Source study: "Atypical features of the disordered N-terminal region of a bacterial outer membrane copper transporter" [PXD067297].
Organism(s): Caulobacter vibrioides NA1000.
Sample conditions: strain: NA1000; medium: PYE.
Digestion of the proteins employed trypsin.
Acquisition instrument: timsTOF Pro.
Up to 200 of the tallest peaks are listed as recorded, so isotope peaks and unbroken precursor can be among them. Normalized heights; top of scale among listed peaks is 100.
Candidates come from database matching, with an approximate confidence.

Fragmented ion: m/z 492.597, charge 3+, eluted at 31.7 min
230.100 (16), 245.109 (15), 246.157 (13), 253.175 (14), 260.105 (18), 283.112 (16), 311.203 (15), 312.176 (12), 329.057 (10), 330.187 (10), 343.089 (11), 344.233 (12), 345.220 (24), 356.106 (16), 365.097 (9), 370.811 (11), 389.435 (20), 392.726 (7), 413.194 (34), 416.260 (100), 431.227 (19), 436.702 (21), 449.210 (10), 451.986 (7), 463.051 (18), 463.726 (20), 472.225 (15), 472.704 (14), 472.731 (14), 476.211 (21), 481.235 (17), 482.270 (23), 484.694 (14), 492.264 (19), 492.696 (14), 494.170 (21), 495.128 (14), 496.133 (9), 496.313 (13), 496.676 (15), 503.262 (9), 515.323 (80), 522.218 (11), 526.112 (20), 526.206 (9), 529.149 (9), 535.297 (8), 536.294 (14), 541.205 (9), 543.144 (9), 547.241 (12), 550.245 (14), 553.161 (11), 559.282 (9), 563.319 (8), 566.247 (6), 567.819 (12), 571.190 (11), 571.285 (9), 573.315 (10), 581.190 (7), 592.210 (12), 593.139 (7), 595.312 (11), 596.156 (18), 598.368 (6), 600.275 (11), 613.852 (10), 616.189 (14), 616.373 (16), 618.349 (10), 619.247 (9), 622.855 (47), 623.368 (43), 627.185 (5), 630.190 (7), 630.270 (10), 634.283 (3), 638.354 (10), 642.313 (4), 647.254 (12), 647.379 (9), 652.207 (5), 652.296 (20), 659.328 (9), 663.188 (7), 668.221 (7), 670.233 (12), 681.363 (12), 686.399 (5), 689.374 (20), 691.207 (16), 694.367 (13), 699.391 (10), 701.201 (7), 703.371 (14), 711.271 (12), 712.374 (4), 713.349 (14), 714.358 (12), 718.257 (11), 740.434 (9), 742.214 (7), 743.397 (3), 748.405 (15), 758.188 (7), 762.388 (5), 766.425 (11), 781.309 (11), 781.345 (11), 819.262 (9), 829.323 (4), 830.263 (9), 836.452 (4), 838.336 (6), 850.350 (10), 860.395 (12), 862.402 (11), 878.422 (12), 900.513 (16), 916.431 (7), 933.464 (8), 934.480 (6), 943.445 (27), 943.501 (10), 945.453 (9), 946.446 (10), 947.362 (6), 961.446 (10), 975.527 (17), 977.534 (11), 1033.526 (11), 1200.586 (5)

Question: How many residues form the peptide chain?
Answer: A total of 13 residues.

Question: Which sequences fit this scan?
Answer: AC(cam)LRPDFTVAVAR
Probability: 0.99

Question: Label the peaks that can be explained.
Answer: 246.157 (y2), 345.220 (y3), 416.260 (y4), 515.323 (y5), 616.373 (y6), 975.527 (y9), 622.855 (y11^2), 713.349 (b6), 860.395 (b7), 961.446 (b8), 481.235 (b8^2), 598.368 (y6-H2O), 431.227 (y8-NH3^2), 613.852 (y11-H2O^2), 694.367 (y12-NH3^2), 943.445 (b8-H2O), 472.225 (b8-H2O^2), 482.270 (internal LRPD), 472.731 (b8-H2O^2 M+1), 714.358 (b6 M+1)

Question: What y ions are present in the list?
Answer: y2, y3, y4, y5, y6, y9 and y11.

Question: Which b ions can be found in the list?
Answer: b6, b7 and b8.

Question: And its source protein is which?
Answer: ATP phosphoribosyltransferase regulatory subunit (CCNA_03627, A0A0H3CDV1), residues 71 to 83.

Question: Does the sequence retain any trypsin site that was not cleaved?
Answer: No.